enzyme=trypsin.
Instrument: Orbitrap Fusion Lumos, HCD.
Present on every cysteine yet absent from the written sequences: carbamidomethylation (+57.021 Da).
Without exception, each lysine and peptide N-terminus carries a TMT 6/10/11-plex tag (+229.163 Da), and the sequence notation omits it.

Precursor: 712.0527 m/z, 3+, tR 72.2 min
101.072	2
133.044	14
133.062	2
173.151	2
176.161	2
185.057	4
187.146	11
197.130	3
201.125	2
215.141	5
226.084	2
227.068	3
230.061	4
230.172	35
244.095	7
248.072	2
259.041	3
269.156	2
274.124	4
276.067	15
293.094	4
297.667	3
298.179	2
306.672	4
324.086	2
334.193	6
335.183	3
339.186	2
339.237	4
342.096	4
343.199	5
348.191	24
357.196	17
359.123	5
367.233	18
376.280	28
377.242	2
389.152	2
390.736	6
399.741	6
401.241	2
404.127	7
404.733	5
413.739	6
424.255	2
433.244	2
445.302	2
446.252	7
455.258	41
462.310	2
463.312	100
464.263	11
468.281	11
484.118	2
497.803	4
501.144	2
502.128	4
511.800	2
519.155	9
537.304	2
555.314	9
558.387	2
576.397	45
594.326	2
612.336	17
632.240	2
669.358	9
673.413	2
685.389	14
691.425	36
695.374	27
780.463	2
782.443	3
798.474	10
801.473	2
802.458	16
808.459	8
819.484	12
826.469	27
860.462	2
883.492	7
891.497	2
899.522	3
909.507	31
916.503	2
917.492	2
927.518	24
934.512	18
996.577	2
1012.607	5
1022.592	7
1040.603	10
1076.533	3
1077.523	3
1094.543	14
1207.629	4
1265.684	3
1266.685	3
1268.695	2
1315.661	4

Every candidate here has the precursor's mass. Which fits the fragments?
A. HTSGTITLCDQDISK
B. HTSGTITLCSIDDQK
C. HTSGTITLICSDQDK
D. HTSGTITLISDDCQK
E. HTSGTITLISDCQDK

A fits best.

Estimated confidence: confident, 99%
Assignments: 376.280 = y1, 463.312 = y2, 576.397 = y3, 691.425 = y4, 819.484 = y5, 934.512 = y6, 1094.543 = y7, 1207.629 = y8, 367.233 = b1, 468.281 = b2, 555.314 = b3, 612.336 = b4, 306.672 = b4^2, 357.196 = b5^2, 826.469 = b6, 413.739 = b6^2, 927.518 = b7, 464.263 = b7^2, 1040.603 = b8, 1315.661 = b10, 445.302 = y2-H2O, 558.387 = y3-H2O, 673.413 = y4-H2O, 801.473 = y5-H2O, 802.458 = y5-NH3, 401.241 = y5-H2O^2, 916.503 = y6-H2O, 917.492 = y6-NH3, 1076.533 = y7-H2O, 1077.523 = y7-NH3, 537.304 = b3-H2O, 269.156 = b3-H2O^2, 594.326 = b4-H2O, 297.667 = b4-H2O^2, 695.374 = b5-H2O, 348.191 = b5-H2O^2, 808.459 = b6-H2O, 404.733 = b6-H2O^2, 909.507 = b7-H2O, 455.258 = b7-H2O^2, 1022.592 = b8-H2O, 511.800 = b8-H2O^2, 339.237 = a1, 798.474 = a6, 899.522 = a7, 1012.607 = a8, 187.146 = internal TI-CO, 197.130 = internal TI-H2O, 201.125 = internal IS, 215.141 = internal TI, 244.095 = internal DQ, 248.072 = internal CD-CO, 274.124 = internal LC, 276.067 = internal CD, 359.123 = internal DQD, 389.152 = internal LCD, 404.127 = internal CDQ, 519.155 = internal CDQD, 101.072 = immonium Q, 133.044 = immonium C(cam), 230.172 = cleaved tag